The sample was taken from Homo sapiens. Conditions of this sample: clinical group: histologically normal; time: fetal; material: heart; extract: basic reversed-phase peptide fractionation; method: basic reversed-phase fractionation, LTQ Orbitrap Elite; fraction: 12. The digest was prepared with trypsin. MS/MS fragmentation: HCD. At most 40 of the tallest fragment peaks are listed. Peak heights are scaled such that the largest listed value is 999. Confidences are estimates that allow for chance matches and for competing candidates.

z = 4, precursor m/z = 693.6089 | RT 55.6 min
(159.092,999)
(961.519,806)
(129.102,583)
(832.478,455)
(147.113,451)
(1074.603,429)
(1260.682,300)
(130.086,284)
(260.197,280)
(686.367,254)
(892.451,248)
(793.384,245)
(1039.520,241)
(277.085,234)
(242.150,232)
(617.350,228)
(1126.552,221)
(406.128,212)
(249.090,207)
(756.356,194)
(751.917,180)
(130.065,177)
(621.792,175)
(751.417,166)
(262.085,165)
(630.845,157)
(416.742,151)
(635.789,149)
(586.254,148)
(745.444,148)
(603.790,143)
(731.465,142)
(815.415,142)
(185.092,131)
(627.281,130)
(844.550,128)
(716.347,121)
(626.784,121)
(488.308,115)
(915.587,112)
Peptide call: M(ox)EEVHKEANSVLQWLESKEEVLK, 90%
Modifications: oxidation on M1
Chemical formula: C121H195N31O41S
Calculated monoisotopic mass: 2770.3847 Da
Precursor mass error: +7.8 ppm
Intensity explained: 76%
Backbone bonds with an ion: 13 of 22
Source protein: Microtubule-actin cross-linking factor 1, isoforms 1/2/3/4/5 (MACF1, Q9UPN3)
Observed mass: 2770.406 Da
Fragment annotation:
- 159.09: imm(W)
- 961.52: y8
- 129.10: y1-H2O
- 832.48: y7
- 147.11: y1
- 1074.60: y9
- 1260.68: y10
- 130.09: y1-NH3
- 260.20: y2
- 686.37: y11-NH3++
- 277.09: b2
- 242.15: int LQ
- 617.35: y5
- 406.13: b3
- 249.09: a2
- 756.36: b13++
- 751.92: y12++ iso1
- 751.42: y12++
- 630.85: y10++
- 416.74: y7++
- 635.79: b11++
- 586.25: b10++
- 745.44: y6
- 627.28: b11-NH3++
- 626.78: b11-H2O++
- 488.31: y4